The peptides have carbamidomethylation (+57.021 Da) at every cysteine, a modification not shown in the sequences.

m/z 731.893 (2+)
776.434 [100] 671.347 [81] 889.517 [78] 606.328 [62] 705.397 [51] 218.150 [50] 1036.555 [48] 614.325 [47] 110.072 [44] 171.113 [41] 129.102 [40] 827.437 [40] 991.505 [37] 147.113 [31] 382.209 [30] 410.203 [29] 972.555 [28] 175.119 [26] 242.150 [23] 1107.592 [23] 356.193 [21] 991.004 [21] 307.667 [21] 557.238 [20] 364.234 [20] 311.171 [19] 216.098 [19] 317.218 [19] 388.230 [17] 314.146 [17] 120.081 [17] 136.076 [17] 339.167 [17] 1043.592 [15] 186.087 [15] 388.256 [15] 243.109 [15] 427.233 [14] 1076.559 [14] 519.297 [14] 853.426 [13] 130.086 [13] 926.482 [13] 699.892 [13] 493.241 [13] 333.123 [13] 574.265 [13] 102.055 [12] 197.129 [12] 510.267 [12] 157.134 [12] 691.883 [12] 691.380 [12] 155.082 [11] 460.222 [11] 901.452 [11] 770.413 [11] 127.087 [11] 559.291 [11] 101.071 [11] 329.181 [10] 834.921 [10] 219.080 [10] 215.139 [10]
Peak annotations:
147.113 → y1
218.150 → y2
317.218 → y3
388.256 → y4
519.297 → y5
606.328 → y6
705.397 → y7
776.434 → y8
889.517 → y9
1036.555 → y10
1107.592 → y11
171.113 → b2
242.150 → b3
356.193 → b4
427.233 → b5
574.265 → b6
129.102 → y1-H2O
130.086 → y1-NH3
972.555 → y10-CH4SO
510.267 → y10-NH3++
1043.592 → y11-CH4SO
339.167 → b4-NH3
410.203 → b5-NH3
557.238 → b6-NH3
926.482 → b10-H2O
699.892 → precursor-CH4SO++
186.087 → AN internal
219.080 → AM[Oxidation] internal
243.109 → GAN internal
314.146 → GANA internal
333.123 → NAM[Oxidation] internal
Suggested sequence: LGANAM[Oxidation]LAVSMAVAK
Confidence: 0.99
Modifications: oxidation on M6; Chemical formula: C62H111N17O19S2; Calculated mass: 1461.7684 Da; Share of listed intensity explained: 57%; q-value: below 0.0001; From protein: Enolase (eno, Q0KCE2); Neutral mass: 1461.771 Da; Residues the ladder does not order: L1-G2

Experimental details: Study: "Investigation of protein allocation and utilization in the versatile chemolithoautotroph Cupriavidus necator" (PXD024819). Material from Cupriavidus necator H16 was analysed. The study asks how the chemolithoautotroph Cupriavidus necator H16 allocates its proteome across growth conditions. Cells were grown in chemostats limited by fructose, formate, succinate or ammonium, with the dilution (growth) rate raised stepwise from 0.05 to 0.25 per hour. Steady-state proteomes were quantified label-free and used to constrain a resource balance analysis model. enzyme=trypsin. The fragmentation method was HCD, and the measurements were made on Q Exactive HF.